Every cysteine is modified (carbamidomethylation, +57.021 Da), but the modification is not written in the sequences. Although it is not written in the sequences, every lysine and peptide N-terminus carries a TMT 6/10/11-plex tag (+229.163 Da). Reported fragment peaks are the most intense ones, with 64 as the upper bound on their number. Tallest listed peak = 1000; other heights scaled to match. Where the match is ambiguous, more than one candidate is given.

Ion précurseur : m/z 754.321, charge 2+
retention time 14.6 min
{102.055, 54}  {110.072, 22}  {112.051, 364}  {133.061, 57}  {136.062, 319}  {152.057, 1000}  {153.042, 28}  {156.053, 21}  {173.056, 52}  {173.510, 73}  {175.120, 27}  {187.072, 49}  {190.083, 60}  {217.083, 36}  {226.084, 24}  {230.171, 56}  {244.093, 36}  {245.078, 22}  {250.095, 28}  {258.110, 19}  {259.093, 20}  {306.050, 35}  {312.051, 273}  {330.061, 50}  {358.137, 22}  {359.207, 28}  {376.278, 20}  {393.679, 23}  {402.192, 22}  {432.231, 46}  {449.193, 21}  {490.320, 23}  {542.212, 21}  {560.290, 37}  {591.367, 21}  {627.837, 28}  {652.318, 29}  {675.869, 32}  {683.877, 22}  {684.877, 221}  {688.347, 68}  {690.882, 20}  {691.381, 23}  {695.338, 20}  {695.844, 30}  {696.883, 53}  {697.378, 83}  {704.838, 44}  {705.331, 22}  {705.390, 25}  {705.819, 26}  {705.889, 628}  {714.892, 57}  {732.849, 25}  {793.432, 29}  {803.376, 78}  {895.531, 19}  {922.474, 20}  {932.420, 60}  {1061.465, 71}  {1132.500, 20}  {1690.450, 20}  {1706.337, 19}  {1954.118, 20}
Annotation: 133.061 [y1 +N], 190.083 [y2 +G], 432.231 [b2 +SD], 560.290 [b3 +Q], 688.347 [b4 +Q], 803.376 [b5 +D], 932.420 [b6 +E], 1061.465 [b7 +E], 1132.500 [b8 +A], 173.056 [y2-NH3], 358.137 [y4-H2O], 102.055 [immonium E], 230.171 [whole tag]
Top candidate: SDQQDEEAGEGN, probability 90%
Modifications: only the fixed ones; Molecular formula: C55[13C]4H91N16[15N]O29; Calculated monoisotopic mass: 1506.6273 Da; Share of listed intensity explained: 14%; Source protein: 14-3-3 protein eta (YWHAH, Q04917); Species: Homo sapiens; Peptide ends: one end was not made by the enzyme

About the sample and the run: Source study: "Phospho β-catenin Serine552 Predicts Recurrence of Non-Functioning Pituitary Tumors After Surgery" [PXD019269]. Origin (species): Homo sapiens. SDS lysis of frozen tumour tissue, pooling per subgroup, trypsin digestion, TMT 4-plex labelling, basic pH RP fractionation into 12 fractions, TiO2 phosphopeptide enrichment; nanoLC-MS/MS on Orbitrap Fusion/Velos, HCD, data-dependent. Sample details: material: pituitary tumour tissue; clinical group: non-functioning pituitary tumour; extract: TiO2 phosphopeptide enrichment; tmt channels: non-invasive/non-recurrent (126), invasive (127, 129), recurrent (130); fraction: bRPLC fraction 5. Digest: trypsin. The fragmentation method was HCD.